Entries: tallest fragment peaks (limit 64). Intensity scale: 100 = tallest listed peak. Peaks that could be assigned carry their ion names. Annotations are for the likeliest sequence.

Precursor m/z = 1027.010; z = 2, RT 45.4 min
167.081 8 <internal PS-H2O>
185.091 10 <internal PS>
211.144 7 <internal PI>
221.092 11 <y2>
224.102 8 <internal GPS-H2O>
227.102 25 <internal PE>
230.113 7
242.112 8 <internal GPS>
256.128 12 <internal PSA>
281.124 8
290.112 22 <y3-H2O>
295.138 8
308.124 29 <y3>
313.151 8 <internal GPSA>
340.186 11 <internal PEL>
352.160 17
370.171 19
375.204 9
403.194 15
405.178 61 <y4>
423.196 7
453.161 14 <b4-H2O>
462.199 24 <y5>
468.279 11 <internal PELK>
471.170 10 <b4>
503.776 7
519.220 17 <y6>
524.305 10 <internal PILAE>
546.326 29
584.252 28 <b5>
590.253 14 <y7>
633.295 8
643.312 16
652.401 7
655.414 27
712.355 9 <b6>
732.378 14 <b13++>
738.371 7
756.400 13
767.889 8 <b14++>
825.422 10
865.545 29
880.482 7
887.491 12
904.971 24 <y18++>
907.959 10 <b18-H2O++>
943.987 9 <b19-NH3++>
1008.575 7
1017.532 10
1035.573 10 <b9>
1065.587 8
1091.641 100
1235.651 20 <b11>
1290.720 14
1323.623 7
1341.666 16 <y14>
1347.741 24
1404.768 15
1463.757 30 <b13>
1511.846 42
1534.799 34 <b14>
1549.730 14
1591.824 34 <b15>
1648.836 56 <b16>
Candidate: EDPELKPILAEIDAGGPSAM - 99%
Molecular formula: C89H145N21O32S
Calculated monoisotopic mass: 2052.0085 Da
Matched intensity: 55%
Bonds covered: 12 of 19
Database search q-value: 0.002
Precursor neutral mass: 2052.005 Da
Residues the ladder does not order: E1-D2, P3-E4, P7-L9, A10-E11, I12-D13, A19-M20

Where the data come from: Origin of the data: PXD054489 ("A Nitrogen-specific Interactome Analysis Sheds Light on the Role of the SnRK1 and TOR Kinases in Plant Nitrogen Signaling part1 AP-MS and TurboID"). The specimen is from Arabidopsis thaliana. Sample conditions: strain: PSB-D cell culture; material: cell suspension culture cells. Digestion enzyme: trypsin. The peptides were measured on Q Exactive.